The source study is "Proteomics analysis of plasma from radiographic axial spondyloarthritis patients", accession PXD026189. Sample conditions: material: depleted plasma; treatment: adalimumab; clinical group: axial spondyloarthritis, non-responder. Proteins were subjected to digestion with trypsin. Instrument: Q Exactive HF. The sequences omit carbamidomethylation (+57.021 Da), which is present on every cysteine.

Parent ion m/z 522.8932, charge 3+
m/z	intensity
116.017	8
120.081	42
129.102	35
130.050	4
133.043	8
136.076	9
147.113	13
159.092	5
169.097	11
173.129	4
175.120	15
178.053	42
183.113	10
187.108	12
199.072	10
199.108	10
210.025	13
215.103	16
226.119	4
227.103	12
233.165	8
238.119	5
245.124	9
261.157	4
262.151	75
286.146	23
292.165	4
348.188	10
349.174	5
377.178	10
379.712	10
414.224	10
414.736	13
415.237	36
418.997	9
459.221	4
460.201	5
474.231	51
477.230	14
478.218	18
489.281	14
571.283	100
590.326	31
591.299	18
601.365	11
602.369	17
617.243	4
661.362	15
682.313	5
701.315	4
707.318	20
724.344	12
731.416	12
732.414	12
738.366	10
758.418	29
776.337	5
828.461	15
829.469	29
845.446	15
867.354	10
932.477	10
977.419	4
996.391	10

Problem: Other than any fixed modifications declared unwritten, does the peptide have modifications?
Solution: No, nothing to report.

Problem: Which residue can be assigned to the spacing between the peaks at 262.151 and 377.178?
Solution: The spacing of 115.027 matches aspartate (D), whose residue mass is 115.027.

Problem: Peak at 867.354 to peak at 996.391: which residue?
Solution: Observed 129.037, residue mass 129.043, matched to glutamate (E).

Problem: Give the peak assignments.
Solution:
  133.043 Imm-C(cam)
  136.076 Imm-Y
  159.092 Imm-W
  175.120 y_1
  245.124 y_2-NH3
  262.151 y_2
  286.146 y_5++
  292.165 b_2
  377.178 y_3
  474.231 y_4
  571.283 y_5
  682.313 y_6-H2O
  707.318 b_5
  867.354 b_6
  996.391 b_7

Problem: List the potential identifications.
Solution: KYWNDCEPPDSR (near certain)

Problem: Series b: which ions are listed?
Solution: b2, b5, b6 and b7.